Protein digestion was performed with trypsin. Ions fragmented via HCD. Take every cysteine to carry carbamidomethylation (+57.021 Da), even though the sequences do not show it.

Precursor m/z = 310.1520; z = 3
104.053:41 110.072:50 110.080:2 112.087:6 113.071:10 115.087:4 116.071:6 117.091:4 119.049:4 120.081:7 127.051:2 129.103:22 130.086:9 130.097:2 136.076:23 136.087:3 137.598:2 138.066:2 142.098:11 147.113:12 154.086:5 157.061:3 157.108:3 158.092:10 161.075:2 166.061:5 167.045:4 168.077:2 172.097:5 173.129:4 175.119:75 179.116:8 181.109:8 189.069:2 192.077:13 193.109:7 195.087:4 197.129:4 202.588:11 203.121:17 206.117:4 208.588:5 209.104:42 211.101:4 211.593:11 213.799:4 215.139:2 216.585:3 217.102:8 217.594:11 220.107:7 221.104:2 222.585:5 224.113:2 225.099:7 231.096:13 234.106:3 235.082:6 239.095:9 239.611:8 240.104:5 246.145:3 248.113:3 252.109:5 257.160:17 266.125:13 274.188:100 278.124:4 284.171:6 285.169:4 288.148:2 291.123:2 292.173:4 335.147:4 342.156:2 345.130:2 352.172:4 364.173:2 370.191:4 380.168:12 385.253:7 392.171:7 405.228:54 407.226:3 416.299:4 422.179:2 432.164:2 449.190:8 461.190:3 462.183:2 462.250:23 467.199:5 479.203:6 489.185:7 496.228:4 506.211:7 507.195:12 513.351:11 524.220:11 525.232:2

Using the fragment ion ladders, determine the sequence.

Precursor m/z 310.1520, charge 3+, neutral mass 927.434 Da.

y ladder from the C-terminus, baseline water + proton = 19.018:
y1 175.119: +156.101 = R
y2 274.188: +99.069 = V
y3 405.228: +131.040 = M
y4 462.250: +57.022 = G
Difference between MH+ and the last y ion: 466.19 = residues left unassigned

b series | from N-terminus | start H+ (1.007):
b2 209.104: +208.097 = a gap consistent with A + H
b3 266.125: +57.021 = G
b4 380.168: +114.043 = N
b5 467.199: +87.031 = S
b6 524.220: +57.021 = G
What remains between the final b ion and the whole peptide (MH+, less water)? 386.21 = residues left unassigned

These singly charged ions give only part of the sequence: [208.097]GNSGMVR.

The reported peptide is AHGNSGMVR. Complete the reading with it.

AH weighs 208.096, for the gap of 208.097.
The peptide's calculated mass is 927.434 Da.

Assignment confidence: firm
Interpreted peaks:
mz,ion
274.188,y2
175.119,y1
405.228,y3
110.072,imm H
209.104,b2
104.053,imm M
462.250,y4
257.160,y2-NH3
266.125,b3
380.168,b4
507.195,b6-NH3
524.220,b6
158.092,y1-NH3
181.109,a2
449.190,b5-H2O
225.099,b5-H2O 2+
506.211,b6-H2O
112.087,imm R-NH3
467.199,b5
195.087,internal-HG
352.172,a4
496.228,a6
157.108,y1-H2O
248.113,b3-H2O
234.106,b5 2+
189.069,internal-GM
137.598,y2 2+
161.075,internal-GM-CO